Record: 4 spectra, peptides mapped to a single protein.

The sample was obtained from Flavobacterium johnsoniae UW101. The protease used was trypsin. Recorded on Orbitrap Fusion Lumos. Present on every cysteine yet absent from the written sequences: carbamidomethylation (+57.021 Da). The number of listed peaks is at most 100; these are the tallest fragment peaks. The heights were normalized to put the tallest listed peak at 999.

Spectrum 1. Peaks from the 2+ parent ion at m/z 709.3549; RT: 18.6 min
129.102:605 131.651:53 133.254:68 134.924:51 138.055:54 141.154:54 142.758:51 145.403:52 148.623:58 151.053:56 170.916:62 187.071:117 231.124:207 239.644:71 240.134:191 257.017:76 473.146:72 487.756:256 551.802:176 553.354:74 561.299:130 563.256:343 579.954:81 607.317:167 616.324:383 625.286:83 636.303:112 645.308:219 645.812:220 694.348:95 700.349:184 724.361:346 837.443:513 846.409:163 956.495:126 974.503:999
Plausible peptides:
1) ADEKHLYREEK | very strong, 99%
Labelled peaks: 129.102 y1-18, 187.071 b2, 487.756 y7^2, 551.802 y8^2, 561.299 y4, 563.256 b5-18, 607.317 y9-18^2, 616.324 y9^2, 636.303 b10^2, 694.348 b6, 700.349 precursor-18^2, 724.361 y5, 837.443 y6, 956.495 y7-18, 974.503 y7

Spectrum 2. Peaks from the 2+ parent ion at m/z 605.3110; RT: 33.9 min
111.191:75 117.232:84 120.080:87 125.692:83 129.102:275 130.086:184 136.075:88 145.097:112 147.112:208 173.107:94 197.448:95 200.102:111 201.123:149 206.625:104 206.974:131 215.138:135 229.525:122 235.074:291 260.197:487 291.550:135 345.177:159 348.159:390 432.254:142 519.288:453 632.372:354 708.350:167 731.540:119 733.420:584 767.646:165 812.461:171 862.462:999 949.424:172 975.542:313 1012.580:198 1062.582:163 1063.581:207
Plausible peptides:
1) M[Oxidation]SIETISLSGR | very strong, 99%
Labelled peaks: 201.123 int(SI), 215.138 int(TI), 235.074 b2, 345.177 int(SLSG), 348.159 b3, 432.254 y4, 519.288 y5, 632.372 y6, 733.420 y7, 862.462 y8, 975.542 y9, 1062.582 y10, 1063.581 y10 13C

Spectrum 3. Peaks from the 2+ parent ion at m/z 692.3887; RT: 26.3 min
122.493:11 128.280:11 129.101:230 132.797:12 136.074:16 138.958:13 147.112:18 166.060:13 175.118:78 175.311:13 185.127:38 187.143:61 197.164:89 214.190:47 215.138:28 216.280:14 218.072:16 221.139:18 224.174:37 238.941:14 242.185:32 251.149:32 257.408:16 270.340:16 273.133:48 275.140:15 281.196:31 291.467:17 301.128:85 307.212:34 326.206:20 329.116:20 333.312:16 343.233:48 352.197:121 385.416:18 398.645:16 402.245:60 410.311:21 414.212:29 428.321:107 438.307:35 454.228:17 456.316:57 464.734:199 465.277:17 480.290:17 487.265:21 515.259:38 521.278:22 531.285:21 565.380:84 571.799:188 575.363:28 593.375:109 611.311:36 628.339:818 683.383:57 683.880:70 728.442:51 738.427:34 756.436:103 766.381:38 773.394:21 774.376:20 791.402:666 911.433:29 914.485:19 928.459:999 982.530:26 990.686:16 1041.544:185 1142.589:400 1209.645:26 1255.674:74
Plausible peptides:
1) KITIHYPEQVR | very strong, 99%
Labelled peaks: 136.074 immonium Y, 175.118 y1, 187.143 int(IT-28), 214.190 a2, 215.138 int(IT), 224.174 b2-18, 242.185 b2, 251.149 int(IH), 273.133 int(HY-28), 301.128 int(HY), 326.206 b3-17, 343.233 b3, 352.197 int(TIH), 402.245 y3, 414.212 int(IHY), 428.321 a4, 438.307 b4-18, 454.228 int(PEQV), 456.316 b4, 464.734 y7^2, 465.277 int(ITIH), 515.259 int(TIHY), 521.278 y8^2, 531.285 y4, 565.380 a5, 571.799 y9^2, 575.363 b5-18, 593.375 b5, 611.311 y5-17, 628.339 y5, 683.383 precursor-18^2, 683.880 precursor-17^2, 728.442 a6, 738.427 b6-18, 756.436 b6, 773.394 y6-18, 774.376 y6-17, 791.402 y6, 911.433 y7-17, 928.459 y7, 982.530 b8, 1041.544 y8, 1142.589 y9, 1255.674 y10

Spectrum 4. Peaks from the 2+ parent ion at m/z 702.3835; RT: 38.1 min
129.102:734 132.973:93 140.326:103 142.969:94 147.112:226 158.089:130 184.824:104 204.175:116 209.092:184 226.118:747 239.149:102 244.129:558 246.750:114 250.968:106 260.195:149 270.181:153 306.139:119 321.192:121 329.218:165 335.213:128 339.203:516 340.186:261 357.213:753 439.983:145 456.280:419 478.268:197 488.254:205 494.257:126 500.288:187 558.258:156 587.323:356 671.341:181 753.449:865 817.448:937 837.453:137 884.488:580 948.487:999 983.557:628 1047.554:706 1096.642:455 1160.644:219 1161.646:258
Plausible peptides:
1) DKLVMPLEM[Oxidation]AIK | very strong, 99%
Labelled peaks: 129.102 y1-18, 147.112 y1, 226.118 b2-18, 244.129 b2, 260.195 y2, 329.218 a3, 339.203 b3-18, 340.186 b3-17, 357.213 b3, 456.280 b4, 478.268 y4, 558.258 int(PLEM[Oxidation]A), 587.323 b5, 671.341 int(PLEM[Oxidation]AI), 753.449 y7-64, 817.448 y7, 884.488 y8-64, 948.487 y8, 983.557 y9-64, 1047.554 y9, 1096.642 y10-64, 1160.644 y10, 1161.646 y10 13C

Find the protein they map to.
NADH-quinone oxidoreductase subunit I (nuoI, A5FKJ9).

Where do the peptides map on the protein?
MSIETISLSGR (1-11), KITIHYPEQVR (46-56), ADEKHLYREEK (102-112), DKLVMPLEMAIK (162-173).

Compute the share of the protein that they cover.
Coverage by residue: 45 of 181 (25%).